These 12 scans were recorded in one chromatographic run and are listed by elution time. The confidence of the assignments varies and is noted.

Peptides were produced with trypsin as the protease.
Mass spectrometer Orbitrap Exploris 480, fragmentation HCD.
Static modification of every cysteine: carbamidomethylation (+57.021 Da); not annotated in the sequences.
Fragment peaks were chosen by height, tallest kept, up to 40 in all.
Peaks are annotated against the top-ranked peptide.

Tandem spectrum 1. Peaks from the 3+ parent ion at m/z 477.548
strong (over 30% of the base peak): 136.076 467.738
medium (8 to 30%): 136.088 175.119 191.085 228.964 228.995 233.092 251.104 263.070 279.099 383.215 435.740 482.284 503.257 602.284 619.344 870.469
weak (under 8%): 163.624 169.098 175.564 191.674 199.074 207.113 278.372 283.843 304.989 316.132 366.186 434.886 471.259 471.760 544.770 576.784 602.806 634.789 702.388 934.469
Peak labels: y1 +R 175.119 | y3 +AH 383.215 | y4 +V 482.284 | y5 +H 619.344 | y8 +PAM(ox) 934.469 | y8 2+ 467.738 | y9 2+ +A 503.257 | b2 +YD 279.099 | y3-NH3 366.186 | y8-CH4SO 870.469 | y8-CH4SO 2+ 435.740 | y9-CH4SO 2+ 471.259 | a2 251.104 | internal AP 169.098 | internal DM(ox) 263.070 | internal M(ox)AP 316.132 | immonium Y 136.076 | y9-CH4SO 2+ M+1 471.760
Best hit: YDM(ox)APAM(ox)HVAHR
Estimated confidence: almost certain
Monoisotopic mass: 1429.6231 Da

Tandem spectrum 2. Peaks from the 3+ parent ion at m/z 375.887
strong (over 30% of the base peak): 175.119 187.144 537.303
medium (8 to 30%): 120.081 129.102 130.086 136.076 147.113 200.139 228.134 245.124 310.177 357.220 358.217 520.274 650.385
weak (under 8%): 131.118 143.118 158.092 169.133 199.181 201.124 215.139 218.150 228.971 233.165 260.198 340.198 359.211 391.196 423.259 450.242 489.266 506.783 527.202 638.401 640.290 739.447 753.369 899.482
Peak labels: y1 +K 147.113 | y2 +L 260.198 | y3 2+ +L 187.144 | y5 +HQ 638.401 | y6 +T 739.447 | y7 +C 899.482 | y7 2+ 450.242 | y8 2+ +L 506.783 | b6 753.369 | y1-H2O 129.102 | y1-NH3 130.086 | a2 199.181 | a3 359.211 | internal CTHQ 527.202
Best hit: ILCTHQLLK
Estimated confidence: almost certain
Monoisotopic mass: 1124.6376 Da

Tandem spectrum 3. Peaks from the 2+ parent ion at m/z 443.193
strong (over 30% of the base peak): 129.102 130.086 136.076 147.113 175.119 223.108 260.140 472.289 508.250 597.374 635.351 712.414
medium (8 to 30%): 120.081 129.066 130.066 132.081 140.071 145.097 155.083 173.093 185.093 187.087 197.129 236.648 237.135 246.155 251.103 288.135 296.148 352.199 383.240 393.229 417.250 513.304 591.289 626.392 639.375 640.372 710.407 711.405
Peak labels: y1 +R 175.119 | y2 +A 246.155 | y3 +F 393.229 | y4 +D 508.250 | y5-CH4SO 591.289 | immonium F 120.081
Best hit: ETM(ox)DFAR
Estimated confidence: highly likely
Monoisotopic mass: 884.3698 Da

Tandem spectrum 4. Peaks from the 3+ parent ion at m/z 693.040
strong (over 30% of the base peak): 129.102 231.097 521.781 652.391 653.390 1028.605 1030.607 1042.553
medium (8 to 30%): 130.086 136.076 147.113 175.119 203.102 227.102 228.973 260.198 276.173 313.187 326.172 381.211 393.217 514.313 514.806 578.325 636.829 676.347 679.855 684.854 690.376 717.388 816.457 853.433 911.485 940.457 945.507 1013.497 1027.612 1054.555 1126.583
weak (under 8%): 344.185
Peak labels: y1 +R 175.119 | y7 853.433 | y8 +S 940.457
Best hit: KELEQSPIVLSGELHNQR
Estimated confidence: about even

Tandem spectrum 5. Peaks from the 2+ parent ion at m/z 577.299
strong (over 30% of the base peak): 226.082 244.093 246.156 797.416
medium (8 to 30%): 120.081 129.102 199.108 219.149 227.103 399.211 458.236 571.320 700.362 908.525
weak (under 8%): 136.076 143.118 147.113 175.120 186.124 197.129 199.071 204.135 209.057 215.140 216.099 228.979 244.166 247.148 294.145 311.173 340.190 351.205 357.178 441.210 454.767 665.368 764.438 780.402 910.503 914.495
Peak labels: y1 +R 175.120 | y2 +A 246.156 | y4 +PD 458.236 | y5 +L 571.320 | y6 +E 700.362 | y7 +P 797.416 | y7 2+ 399.211 | y8 +L 910.503 | b2 +EN 244.093 | b3 +L 357.178 | y4-NH3 441.210 | b2-H2O 226.082 | a2 216.099 | internal PE-CO 199.108 | internal PE 227.103 | internal LPE 340.190
Best hit: ENLPELPDAR
Estimated confidence: almost certain
Monoisotopic mass: 1152.5775 Da

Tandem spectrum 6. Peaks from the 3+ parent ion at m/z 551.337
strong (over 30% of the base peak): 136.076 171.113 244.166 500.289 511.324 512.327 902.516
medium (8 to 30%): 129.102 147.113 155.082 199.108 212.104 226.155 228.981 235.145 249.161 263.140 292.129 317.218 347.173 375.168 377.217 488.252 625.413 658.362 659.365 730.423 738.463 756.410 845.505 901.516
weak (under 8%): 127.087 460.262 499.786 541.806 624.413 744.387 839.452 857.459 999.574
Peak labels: y7 730.423 | b6 624.413 | b8 +GG 738.463 | b4-NH3 2+ 226.155
Best hit: RVIVVGGGIAGTIVANR
Estimated confidence: about even

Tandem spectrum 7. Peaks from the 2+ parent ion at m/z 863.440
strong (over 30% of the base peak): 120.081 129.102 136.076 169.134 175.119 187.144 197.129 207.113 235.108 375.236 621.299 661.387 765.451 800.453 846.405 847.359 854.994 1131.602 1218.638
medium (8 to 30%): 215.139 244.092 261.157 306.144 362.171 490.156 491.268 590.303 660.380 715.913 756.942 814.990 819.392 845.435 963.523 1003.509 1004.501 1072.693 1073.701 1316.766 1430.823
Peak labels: y2 +NK 261.157 | y5 +DTL 590.303 | y7 +PL 800.453 | y8 +Y 963.523 | y10 +PA 1131.602 | y11 +S 1218.638 | b2 +YA 235.108 | b3 +A 306.144 | y1-H2O 129.102 | a2 207.113 | immonium Y 136.076
Best hit: YAATTSPAYPLDTLNK
Estimated confidence: almost certain
Monoisotopic mass: 1724.8621 Da

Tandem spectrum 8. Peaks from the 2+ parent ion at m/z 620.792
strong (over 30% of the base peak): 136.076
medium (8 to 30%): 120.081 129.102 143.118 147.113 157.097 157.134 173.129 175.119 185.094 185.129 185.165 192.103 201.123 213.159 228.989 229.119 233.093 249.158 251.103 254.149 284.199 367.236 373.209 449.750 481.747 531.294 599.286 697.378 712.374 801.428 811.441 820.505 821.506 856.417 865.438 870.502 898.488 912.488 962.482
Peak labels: y1 +K 147.113 | y7 865.438 | y8 +P 962.482 | y8 2+ 481.747 | y1-H2O 129.102 | y8-CH4SO 898.488 | y8-CH4SO 2+ 449.750 | a2 251.103 | immonium Y 136.076
Best hit: YDPSELLEM(ox)K
Estimated confidence: highly likely
Monoisotopic mass: 1239.5693 Da

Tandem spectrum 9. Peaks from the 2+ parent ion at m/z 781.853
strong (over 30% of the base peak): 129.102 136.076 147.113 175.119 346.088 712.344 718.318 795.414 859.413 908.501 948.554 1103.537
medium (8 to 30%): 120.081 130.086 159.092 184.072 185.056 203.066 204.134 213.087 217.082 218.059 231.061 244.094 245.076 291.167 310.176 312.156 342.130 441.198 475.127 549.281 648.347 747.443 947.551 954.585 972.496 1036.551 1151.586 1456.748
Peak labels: y1 +R 175.119 | y4 +LM(ox)N 549.281 | y5 +Y 712.344 | y6 +F 859.413 | y7 +L 972.496 | y5-CH4SO 648.347 | y6-CH4SO 795.414 | y7-CH4SO 908.501 | y8-CH4SO 1036.551 | y9-CH4SO 1151.586 | immonium F 120.081 | immonium Y 136.076
Best hit: MSEDQLFYLM(ox)NR
Estimated confidence: highly likely
Monoisotopic mass: 1561.6905 Da

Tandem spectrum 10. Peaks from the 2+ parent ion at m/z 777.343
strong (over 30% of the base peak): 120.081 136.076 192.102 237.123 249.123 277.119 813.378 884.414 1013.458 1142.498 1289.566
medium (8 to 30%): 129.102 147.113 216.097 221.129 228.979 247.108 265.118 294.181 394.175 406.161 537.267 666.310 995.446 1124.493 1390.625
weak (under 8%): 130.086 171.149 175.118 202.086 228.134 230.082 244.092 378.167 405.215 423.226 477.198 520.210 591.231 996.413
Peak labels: y1 +K 147.113 | y2 +F 294.181 | y3 +E 423.226 | y4 +N 537.267 | y5 +E 666.310 | y6 +F 813.378 | y7 +A 884.414 | y8 +E 1013.458 | y9 +E 1142.498 | y10 +F 1289.566 | y11 +T 1390.625 | b2 +YT 265.118 | y1-H2O 129.102 | y1-NH3 130.086 | y3-H2O 405.215 | y8-H2O 995.446 | y9-H2O 1124.493 | b2-H2O 247.108 | b3-H2O 394.175 | a2 237.123 | internal EN-CO 216.097 | internal TF-CO 221.129 | internal EN 244.092 | internal TF 249.123 | internal FE 277.119 | internal TFE 378.167 | internal FEE 406.161 | internal FEEA 477.198 | immonium F 120.081 | immonium Y 136.076
Best hit: YTFEEAFENEFK
Estimated confidence: almost certain
Monoisotopic mass: 1552.6722 Da

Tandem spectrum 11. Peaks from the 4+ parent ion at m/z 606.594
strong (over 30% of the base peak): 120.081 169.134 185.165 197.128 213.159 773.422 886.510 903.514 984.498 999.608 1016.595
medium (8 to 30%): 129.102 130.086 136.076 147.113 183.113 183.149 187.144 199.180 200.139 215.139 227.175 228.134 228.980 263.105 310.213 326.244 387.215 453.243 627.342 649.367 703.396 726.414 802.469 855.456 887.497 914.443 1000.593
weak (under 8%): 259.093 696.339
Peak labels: y1 +K 147.113 | b4 453.243 | b6 +PV 649.367 | y1-H2O 129.102 | y1-NH3 130.086 | b17-NH3 2+ 887.497
Best hit: THTLPVPLLNILNGGLHAGNMLK
Estimated confidence: about even

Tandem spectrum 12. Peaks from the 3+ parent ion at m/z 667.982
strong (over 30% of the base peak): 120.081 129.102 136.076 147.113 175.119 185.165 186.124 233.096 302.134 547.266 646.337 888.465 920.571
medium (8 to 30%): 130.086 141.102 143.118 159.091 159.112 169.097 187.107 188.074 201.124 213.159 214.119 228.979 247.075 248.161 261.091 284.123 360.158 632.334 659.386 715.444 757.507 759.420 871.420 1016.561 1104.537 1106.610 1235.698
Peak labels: y1 +R 175.119 | y5 547.266 | y6 +V 646.337 | y7 +I 759.420 | y8 +E 888.465 | y9 +K 1016.561 | y15 2+ 871.420 | b2 +ME 261.091 | a2 233.096 | immonium F 120.081
Best hit: MEDFMNAFKEIVPSGMR
Estimated confidence: highly likely
Monoisotopic mass: 2000.9158 Da